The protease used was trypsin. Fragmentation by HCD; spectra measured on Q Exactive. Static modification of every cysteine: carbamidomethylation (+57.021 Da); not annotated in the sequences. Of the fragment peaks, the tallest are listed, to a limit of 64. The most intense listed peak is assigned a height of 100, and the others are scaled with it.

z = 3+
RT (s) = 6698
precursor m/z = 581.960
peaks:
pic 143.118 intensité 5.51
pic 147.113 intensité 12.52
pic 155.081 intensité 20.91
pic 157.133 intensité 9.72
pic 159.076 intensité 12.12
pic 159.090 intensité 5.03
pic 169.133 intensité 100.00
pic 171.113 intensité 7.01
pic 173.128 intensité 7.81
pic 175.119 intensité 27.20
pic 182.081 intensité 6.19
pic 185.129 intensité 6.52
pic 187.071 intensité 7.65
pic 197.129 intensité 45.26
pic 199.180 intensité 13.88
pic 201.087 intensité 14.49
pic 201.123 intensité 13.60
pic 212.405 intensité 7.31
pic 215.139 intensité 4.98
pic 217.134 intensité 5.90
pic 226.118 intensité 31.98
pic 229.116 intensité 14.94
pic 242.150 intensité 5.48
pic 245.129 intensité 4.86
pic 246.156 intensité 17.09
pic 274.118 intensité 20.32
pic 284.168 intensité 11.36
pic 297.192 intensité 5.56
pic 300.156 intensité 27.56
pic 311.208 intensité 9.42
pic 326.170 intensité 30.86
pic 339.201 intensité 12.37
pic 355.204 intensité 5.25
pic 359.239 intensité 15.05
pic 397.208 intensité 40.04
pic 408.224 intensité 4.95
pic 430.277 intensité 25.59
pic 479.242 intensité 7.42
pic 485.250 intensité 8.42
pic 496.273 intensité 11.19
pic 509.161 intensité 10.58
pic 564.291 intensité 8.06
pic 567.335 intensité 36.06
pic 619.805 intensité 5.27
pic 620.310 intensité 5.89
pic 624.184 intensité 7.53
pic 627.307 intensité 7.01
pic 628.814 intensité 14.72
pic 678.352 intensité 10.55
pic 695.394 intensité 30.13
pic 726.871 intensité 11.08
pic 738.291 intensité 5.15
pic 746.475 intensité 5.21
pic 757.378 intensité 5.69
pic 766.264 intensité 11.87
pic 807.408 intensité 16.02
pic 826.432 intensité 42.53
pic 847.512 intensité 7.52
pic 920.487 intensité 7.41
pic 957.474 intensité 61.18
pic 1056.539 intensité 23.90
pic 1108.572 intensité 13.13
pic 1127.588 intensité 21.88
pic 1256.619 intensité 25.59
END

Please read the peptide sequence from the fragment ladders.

The 3+ precursor ion, m/z 581.960, has neutral mass 1742.858 Da.

The y series goes from the C-terminus, and its starting value is water plus a proton (19.018):
y1 175.119: +156.101 = R
y2 246.156: +71.037 = A
y3 359.239: +113.083 = L/I
y4 430.277: +71.038 = A
y5 567.335: +137.058 = H
y6 695.394: +128.059 = Q
y7 826.432: +131.038 = M
y8 957.474: +131.042 = M
y9 1056.539: +99.065 = V
y10 1127.588: +71.049 = A
y11 1256.619: +129.031 = E
Difference between MH+ and the last y ion: 487.25 = residues not identified by this step

So far the sequence reads [487.25]EAVMMQHALAR, with masses in place of the unread parts. L is written for L/I.

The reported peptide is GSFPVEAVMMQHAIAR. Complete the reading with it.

487.25 Da is GSFPV, whose residues add up to 487.243.
Total: 1742.860 Da calculated, 1742.858 Da from the precursor.

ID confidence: confident, 99%
Explained peaks:
ion	m/z
internal-AV-CO	143.118
internal-AI-CO	157.133
internal-PV-CO	169.133
internal-AV	171.113
y(1)+	175.119
internal-AI	185.129
internal-PV	197.129
internal-EA	201.087
internal-VE-CO	201.123
internal-FP-CO	217.134
internal-VE	229.116
internal-FP	245.129
y(2)+	246.156
b(3)-H2O+	274.118
y(5)++	284.168
internal-VEA	300.156
internal-PVE	326.170
y(3)+	359.239
internal-PVEA	397.208
y(4)+	430.277
y(8)++	479.242
internal-PVEAV	496.273
y(10)++	564.291
y(5)+	567.335
y(11)-H2O++	619.805
y(11)-NH3++	620.310
y(11)++	628.814
y(12)++	678.352
y(6)+	695.394
y(13)++	726.871
y(7)+	826.432
y(8)+	957.474
y(9)+	1056.539
y(10)+	1127.588
y(11)+	1256.619